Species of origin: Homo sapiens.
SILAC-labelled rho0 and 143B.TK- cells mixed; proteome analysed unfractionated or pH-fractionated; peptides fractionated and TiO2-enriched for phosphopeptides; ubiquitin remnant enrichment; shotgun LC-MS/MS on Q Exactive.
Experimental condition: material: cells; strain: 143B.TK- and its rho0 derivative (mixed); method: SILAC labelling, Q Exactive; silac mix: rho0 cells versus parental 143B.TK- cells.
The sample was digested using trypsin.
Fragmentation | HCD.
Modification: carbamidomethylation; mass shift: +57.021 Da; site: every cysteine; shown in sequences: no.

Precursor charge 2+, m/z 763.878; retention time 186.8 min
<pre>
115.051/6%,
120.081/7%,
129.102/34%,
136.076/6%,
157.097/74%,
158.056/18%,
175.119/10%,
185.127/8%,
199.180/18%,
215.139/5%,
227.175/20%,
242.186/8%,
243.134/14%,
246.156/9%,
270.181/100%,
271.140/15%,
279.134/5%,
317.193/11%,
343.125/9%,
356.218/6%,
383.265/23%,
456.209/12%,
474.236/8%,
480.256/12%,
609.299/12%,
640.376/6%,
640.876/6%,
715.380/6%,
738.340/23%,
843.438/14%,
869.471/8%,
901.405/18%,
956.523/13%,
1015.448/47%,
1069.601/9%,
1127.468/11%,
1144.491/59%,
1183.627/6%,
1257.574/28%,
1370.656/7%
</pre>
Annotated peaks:
129.102,a1
136.076,Imm-Y
157.097,b1
175.119,y1
199.180,int LL-CO
215.139,int LE-CO
227.175,int LL
242.186,a2
243.134,int LE
246.156,y2
270.181,b2
317.193,y3
356.218,int LLE
383.265,b3
480.256,y4
609.299,y5
738.340,y6
901.405,y7
1015.448,y8
1127.468,y9-NH3
1144.491,y9
1257.574,y10
1370.656,y11
Candidate sequences:
1) [Carbamyl]-LLLENYEEYAAR, 99%
Modifications: carbamylation on the N-terminus
Formula: C68H103N17O23
Cleavages seen: 11 of 11
Neutral mass: 1525.741 Da
Order not shown by the fragments: none